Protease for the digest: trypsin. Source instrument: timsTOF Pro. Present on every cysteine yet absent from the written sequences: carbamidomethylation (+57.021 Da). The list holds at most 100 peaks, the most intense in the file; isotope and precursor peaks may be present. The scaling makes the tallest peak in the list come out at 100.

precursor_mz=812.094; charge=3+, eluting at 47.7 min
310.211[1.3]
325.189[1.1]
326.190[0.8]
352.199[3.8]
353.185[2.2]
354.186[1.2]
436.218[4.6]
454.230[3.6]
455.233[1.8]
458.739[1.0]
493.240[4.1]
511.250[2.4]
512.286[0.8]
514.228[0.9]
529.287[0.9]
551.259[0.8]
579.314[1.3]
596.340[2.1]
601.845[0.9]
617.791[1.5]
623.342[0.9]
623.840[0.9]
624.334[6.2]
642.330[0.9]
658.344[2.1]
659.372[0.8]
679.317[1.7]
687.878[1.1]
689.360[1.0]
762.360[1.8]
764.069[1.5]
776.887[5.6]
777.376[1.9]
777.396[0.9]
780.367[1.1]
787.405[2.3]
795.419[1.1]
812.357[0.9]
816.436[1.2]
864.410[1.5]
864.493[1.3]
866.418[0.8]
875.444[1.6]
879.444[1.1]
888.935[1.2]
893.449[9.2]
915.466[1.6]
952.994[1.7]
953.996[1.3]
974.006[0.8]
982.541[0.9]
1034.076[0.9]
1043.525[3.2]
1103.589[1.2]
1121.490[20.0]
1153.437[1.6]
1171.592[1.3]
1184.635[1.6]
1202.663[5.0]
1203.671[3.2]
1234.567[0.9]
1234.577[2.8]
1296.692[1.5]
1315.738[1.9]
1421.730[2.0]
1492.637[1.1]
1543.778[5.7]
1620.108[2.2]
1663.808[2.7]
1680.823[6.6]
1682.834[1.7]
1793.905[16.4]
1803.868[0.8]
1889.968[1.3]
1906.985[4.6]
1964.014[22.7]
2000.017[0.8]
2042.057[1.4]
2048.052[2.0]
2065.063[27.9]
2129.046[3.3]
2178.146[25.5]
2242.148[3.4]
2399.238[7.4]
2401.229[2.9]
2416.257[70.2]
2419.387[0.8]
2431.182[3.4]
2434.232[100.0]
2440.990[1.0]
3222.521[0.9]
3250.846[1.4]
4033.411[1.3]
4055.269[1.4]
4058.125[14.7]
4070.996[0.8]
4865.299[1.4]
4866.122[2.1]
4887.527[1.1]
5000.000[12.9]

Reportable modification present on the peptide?
Modifications to report: none.

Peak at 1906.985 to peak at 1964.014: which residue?
A residue mass of 57.021, that of glycine (G), matches the observed gap of 57.029.

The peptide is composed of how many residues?
The peptide is 20 residues long.

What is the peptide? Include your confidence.
1. QQITGIIQMHLQQQQQQQQK (high, 99%)

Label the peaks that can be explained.
352.199 b3-H2O, 353.185 b3-NH3, 454.230 b4-NH3, 455.233 b4-NH3 13C, 511.250 b5-NH3, 624.334 b6-NH3, 776.887 y12++, 787.405 y6, 864.493 b8-H2O, 915.466 y7, 974.006 y16-NH3++, 1043.525 y8, 1171.592 y9, 1421.730 y11, 1663.808 y13-NH3, 1680.823 y13, 1793.905 y14, 1889.968 y15-NH3, 1906.985 y15, 1964.014 y16, 2048.052 y17-NH3, 2065.063 y17, 2178.146 y18